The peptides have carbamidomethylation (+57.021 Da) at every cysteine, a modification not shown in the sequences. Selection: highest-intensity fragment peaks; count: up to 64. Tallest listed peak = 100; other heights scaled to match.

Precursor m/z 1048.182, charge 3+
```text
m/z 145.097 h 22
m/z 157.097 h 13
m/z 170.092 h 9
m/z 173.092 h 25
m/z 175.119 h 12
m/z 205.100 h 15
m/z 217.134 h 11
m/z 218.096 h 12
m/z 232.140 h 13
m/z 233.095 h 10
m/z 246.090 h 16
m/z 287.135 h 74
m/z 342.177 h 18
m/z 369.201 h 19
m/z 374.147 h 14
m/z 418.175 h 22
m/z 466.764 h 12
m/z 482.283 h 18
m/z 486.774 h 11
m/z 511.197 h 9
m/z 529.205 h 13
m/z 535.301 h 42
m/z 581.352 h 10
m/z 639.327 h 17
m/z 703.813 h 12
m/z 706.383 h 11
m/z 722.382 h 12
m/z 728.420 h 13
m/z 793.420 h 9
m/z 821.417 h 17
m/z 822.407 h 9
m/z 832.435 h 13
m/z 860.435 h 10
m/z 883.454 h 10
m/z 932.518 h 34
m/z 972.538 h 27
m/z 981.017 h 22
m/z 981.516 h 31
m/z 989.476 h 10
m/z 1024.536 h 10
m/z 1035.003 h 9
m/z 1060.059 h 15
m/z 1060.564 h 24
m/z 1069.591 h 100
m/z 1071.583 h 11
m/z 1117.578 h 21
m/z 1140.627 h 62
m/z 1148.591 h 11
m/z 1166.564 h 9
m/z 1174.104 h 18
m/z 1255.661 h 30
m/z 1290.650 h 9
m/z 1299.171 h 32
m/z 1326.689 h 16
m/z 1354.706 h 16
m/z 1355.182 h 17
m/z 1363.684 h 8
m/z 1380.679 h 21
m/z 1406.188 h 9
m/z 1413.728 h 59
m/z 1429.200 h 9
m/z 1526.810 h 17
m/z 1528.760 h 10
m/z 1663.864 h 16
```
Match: TANMQSYLDASPVTHISADAPPFFVLHGR - confident
Modified residues: none
Elemental formula: C141H212N38O42S
Calculated mass: 3141.5342 Da
Matched intensity: 71%
Bonds covered: 23 of 28
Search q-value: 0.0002
Protein: Probable carboxylic ester hydrolase LipM (lipM, Q50681)
Order taken from the database: T1-A2, S6-Y7, P12-T14, P22-F23
Peak identities:
y1	175.119
y2	232.140
y3	369.201
y4	482.283
y5	581.352
y6	728.420
y8	972.538
y8++	486.774
y9	1069.591
y9++	535.301
y10	1140.627
y11	1255.661
y12	1326.689
y13	1413.728
y14	1526.810
y15	1663.864
y15++	832.435
y18++	981.017
y19++	1024.536
y20++	1060.059
y21++	1117.578
y22++	1174.104
y24++	1299.171
b2	173.092
b3	287.135
b4	418.175
y24-NH3++	1290.650
b5-NH3	529.205
a2	145.097
int. NM-CO	218.096
int. NM	246.090
int. PPF	342.177
int. NMQ	374.147
y18++ 13C	981.516
y20++ 13C	1060.564

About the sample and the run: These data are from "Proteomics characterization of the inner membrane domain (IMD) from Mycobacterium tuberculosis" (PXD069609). Organism of origin: Mycobacterium tuberculosis TBR27. Sample conditions: material: inner membrane domain fraction; medium: Middlebrook 7H9 with OADC. The proteins were cleaved with trypsin. Spectrometer: Q Exactive.